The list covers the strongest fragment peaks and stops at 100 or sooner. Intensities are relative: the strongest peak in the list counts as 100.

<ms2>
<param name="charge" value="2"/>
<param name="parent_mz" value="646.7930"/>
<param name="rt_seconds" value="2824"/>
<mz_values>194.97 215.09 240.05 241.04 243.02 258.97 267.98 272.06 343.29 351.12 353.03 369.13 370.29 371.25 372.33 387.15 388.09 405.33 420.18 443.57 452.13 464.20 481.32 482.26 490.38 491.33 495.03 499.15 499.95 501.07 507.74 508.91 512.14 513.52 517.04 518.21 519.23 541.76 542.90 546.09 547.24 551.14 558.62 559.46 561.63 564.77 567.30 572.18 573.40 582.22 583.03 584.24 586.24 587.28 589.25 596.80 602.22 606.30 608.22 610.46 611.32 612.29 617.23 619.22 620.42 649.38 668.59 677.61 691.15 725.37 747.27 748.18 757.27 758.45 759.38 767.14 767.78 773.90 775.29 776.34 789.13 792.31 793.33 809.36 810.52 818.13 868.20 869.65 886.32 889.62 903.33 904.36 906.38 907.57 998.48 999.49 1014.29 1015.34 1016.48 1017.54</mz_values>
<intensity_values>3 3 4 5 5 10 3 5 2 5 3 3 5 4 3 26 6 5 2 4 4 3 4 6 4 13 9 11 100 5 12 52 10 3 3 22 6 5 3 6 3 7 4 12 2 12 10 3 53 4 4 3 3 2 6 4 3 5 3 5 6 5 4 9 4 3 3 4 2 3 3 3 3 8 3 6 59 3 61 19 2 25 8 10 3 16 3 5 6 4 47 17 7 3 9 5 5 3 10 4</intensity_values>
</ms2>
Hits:
1. RDDMEQKLEE (99%)
PTMs: none | Bonds covered: 5 of 9 | Residues the ladder does not order: R1-D2, M4-K7
Peak identities: y7 (906.38), b2 (272.06), b3 (387.15), b7 (903.33), b8 (1016.48), b8 2+ (508.91), b9 2+ (573.40), b3-H2O (369.13), b7-NH3 (886.32), b8-H2O (998.48), a5 (619.22), b4 or y4 (518.21), y6 or b6 (775.29), b3 M+1 (388.09), b7 M+1 (904.36), y7 M+1 (907.57), b8 M+1 (1017.54)

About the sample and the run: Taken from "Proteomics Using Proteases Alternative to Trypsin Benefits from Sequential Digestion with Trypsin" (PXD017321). The material is from Schizosaccharomyces pombe OY26. Experimental condition: strain: oy26; material: whole cell lysate; extract: in-gel digest with GluC. Digest: Glu-C. These are CID spectra acquired on LTQ Orbitrap Elite. Fragment masses are of low resolution, good to about 0.5 m/z.